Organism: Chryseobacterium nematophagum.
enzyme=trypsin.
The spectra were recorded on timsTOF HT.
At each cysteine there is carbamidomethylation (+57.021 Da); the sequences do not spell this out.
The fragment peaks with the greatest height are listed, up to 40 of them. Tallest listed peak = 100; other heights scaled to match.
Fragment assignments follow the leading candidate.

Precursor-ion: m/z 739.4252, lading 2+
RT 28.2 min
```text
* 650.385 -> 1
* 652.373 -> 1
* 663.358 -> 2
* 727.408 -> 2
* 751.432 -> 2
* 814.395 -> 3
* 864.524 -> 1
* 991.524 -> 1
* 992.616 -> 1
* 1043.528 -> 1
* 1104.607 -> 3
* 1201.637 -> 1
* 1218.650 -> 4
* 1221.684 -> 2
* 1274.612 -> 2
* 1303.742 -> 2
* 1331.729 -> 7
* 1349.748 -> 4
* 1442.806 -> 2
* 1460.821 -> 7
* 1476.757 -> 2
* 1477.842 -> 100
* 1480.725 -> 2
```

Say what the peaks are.
y5+ (650.39); y6+ (751.43); y7+ (864.52); y8+ (992.62); y10+ (1221.68); y11+ (1349.75); b6+ (727.41); b8+ (991.52); b9+ (1104.61); b10+ (1218.65); b11+ (1331.73); b10-NH3+ (1201.64); a11+ (1303.74); prec+ (1477.84)

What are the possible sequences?
KQNDKLTYINIK
Confidence in the match: secure